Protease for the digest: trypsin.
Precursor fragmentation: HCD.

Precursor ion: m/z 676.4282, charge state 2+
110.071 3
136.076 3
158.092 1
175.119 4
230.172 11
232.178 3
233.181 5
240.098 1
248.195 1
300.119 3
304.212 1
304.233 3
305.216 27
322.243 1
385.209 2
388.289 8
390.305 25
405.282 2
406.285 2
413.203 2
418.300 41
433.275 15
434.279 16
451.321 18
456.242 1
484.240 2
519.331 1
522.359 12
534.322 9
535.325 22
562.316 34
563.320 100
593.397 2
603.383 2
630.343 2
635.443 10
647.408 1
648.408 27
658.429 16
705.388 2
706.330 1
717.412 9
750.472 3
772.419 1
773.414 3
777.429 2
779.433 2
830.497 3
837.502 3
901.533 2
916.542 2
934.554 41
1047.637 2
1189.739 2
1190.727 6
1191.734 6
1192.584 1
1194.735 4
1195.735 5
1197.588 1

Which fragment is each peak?
y1 +K(+304.21): 451.321
y2 +A: 522.359
y3 +I: 635.443
y4 +D: 750.472
y5 +S: 837.502
y6 +P: 934.554
b1 +(+304.21)-I: 418.300
b4 +PSD: 717.412
b5 +I: 830.497
b6 +A: 901.533
y6-H2O: 916.542
a1: 390.305
internal PSD: 300.119
internal PSDI: 413.203
internal PSDIA: 484.240
tag ion: 305.216

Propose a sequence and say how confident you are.
1. (+304.21)-IPSDIAK(+304.21) (99%)